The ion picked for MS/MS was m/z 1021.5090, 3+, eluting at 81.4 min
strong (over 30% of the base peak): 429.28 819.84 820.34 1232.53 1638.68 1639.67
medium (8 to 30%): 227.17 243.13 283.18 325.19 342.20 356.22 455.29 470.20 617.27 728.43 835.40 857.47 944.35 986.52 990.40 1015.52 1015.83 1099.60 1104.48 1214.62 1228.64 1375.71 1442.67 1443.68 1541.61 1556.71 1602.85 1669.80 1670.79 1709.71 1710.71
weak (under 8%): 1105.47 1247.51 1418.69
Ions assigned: 429.28 [y4], 728.43 [y7 +EAV], 857.47 [y8 +E], 986.52 [y9 +E], 1099.60 [y10 +L], 1228.64 [y11 +E], 1375.71 [y12 +F], 1602.85 [y14 +NL], 1214.62 [y21(2+)], 1418.69 [y24(2+) +FNF], 470.20 [b4-H2O], 617.27 [b5-H2O], 1104.48 [b9-H2O], 1105.47 [b9-NH3], 1232.53 [b10-H2O], 1442.67 [b12-H2O], 1443.68 [b12-NH3], 1556.71 [b13-H2O], 1669.80 [b14-H2O], 1670.79 [b14-NH3], 835.40 [b14-H2O(2+)], 1015.52 [precursor-H2O(3+)], 1015.83 [precursor-NH3(3+)], 243.13 [internal-EL], 283.18 [internal-PGK], 325.19 [internal-PIN]
Proposed peptide: EPFNFDDTRQPINLFELEEEAVPGKK (confidence 0.90)
PTMs: none
Chemical formula: C138H208N34O45
Calculated monoisotopic mass: 3061.5033 Da
Mass error: +0.6 ppm

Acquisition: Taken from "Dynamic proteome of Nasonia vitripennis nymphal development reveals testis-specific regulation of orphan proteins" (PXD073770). The sample derives from Nasonia vitripennis. Proteolysis was carried out with trypsin. Mass spectrometer: Q Exactive HF.